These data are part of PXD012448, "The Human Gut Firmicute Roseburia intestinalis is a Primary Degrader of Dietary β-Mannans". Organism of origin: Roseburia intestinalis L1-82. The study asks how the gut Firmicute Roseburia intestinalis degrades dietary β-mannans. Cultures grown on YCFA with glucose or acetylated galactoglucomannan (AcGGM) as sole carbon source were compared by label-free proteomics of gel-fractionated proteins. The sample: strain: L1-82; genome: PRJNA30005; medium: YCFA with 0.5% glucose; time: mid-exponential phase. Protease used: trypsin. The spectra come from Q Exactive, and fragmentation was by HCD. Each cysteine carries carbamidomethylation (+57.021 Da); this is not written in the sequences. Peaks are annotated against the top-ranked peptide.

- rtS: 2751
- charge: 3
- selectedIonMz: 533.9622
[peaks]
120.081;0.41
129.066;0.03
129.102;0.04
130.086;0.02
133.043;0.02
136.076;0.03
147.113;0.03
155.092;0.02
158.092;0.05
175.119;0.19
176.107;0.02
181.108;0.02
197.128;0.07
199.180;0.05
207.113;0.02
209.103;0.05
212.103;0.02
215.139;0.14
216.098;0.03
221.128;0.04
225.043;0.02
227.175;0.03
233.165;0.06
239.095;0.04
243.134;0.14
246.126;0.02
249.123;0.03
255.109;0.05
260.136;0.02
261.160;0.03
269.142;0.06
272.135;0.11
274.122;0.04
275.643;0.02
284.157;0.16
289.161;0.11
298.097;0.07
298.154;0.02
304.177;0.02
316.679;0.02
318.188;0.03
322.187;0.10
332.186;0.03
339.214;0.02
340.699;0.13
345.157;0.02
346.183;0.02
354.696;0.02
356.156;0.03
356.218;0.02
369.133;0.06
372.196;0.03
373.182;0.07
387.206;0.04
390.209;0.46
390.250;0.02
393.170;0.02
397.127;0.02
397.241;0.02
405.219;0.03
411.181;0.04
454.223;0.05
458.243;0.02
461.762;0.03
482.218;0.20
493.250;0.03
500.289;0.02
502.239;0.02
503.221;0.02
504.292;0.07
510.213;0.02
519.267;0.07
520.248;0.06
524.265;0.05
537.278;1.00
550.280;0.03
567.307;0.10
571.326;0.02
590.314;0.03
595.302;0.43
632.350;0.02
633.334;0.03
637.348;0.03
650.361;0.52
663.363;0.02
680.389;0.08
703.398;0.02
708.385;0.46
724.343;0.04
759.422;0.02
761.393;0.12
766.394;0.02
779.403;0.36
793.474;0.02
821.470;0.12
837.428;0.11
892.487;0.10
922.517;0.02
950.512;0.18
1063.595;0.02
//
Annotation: {"y1": 175.119, "y2": 289.161, "y3": 390.209, "y4": 537.278, "y4++": 269.142, "y5": 650.361, "y6": 779.403, "y7": 892.487, "b3": 322.187, "b4": 482.218, "b5": 595.302, "b5++": 298.154, "b6": 708.385, "b6++": 354.696, "b7": 821.470, "b8": 950.512, "b9": 1063.595, "y1-NH3": 158.092, "y2-NH3": 272.135, "y3-H2O": 372.196, "y3-NH3": 373.182, "y4-H2O": 519.267, "y4-NH3": 520.248, "y4-H2O++": 260.136, "y5-H2O": 632.350, "y5-NH3": 633.334, "y5-H2O++": 316.679, "y6-H2O": 761.393, "b3-H2O": 304.177, "a4": 454.223, "a5": 567.307, "a6": 680.389, "a7": 793.474, "a8": 922.517, "internal AH-CO": 181.108, "internal LL-CO": 199.180, "internal AH": 209.103, "internal LE-CO": 215.139, "internal TN": 216.098, "internal FT-CO": 221.128, "internal LL": 227.175, "internal IF-CO": 233.165, "internal LE": 243.134, "internal CL-CO": 246.126, "internal FT": 249.123, "internal IF": 261.160, "internal CL": 274.122, "internal HC": 298.097, "internal LLE": 356.218, "internal AHC": 369.133, "internal CLL": 387.206, "internal HCL": 411.181, "internal CLLL": 500.289, "internal HCLL": 524.265, "imm F": 120.081, "imm C(cam)": 133.043}
First choice: IAHCLLLEIFTNR [secure]
Modified residues: only the fixed ones | Calculated mass: 1598.8603 Da | Precursor error: +2.8 ppm | Intensity explained: 81% | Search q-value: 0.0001 | Protein: Acetylglutamate kinase (argB, C7GEI0) | Species: Roseburia intestinalis